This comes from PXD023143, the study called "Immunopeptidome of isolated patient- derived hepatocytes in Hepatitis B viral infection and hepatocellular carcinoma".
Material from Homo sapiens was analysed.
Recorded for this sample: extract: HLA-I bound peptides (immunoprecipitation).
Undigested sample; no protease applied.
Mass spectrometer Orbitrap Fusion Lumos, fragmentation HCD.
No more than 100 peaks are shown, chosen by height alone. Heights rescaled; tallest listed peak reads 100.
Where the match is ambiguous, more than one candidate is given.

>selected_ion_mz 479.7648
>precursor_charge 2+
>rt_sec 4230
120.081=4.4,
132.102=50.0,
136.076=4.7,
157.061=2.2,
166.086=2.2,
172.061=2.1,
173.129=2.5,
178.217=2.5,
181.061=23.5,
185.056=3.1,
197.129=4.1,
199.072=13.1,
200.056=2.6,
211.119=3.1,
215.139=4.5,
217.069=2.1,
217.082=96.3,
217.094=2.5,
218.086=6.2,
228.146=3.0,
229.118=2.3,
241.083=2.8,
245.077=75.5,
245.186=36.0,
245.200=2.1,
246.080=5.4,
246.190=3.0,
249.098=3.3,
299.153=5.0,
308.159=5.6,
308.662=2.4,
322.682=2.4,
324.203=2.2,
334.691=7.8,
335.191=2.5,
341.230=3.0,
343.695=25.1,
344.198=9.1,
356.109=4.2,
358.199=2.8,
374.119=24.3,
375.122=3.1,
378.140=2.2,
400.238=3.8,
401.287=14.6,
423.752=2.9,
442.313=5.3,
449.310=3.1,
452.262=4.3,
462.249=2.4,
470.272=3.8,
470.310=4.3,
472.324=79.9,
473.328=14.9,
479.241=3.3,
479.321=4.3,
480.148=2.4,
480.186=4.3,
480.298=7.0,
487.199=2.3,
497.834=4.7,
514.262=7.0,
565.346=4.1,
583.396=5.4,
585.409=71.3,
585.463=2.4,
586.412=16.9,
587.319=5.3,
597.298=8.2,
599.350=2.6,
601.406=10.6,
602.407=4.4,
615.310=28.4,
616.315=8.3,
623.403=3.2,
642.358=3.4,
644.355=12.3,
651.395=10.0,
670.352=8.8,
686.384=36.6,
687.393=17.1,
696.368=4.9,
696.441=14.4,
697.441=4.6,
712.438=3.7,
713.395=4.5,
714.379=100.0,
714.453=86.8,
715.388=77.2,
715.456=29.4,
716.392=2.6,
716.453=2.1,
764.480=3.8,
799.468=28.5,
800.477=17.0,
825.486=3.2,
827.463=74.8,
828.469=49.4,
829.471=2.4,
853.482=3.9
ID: DEEIARLL
Est. probability: 85%
Other possibilities: DEEIALRI 10%
The fragments do not clearly separate these candidates.
Monoisotopic mass: 957.5131 Da
Precursor mass error: +2.0 ppm
Intensity explained: 46%
Protein: Coiled-coil domain-containing protein 50 (CCDC50, Q8IVM0)
Location: 202-209
Observed mass: 957.515 Da
Peak assignments (first sequence): y1 at 132.10, a2 at 217.08, a2 isotope at 218.09, int AR at 228.15, b2 at 245.08, y2 at 245.19, b2 isotope at 246.08, y2 isotope at 246.19, int IAR at 341.23, b3-H2O at 356.11, b3 at 374.12, b3 isotope at 375.12, y3 at 401.29, int EIAR at 470.27, y4 at 472.32, y4 isotope at 473.33, b4 at 487.20, y5 at 585.41, y5 isotope at 586.41, y6-H2O at 696.44, y6-H2O isotope at 697.44, y6 at 714.45, y6 isotope at 715.46, y7-H2O at 825.49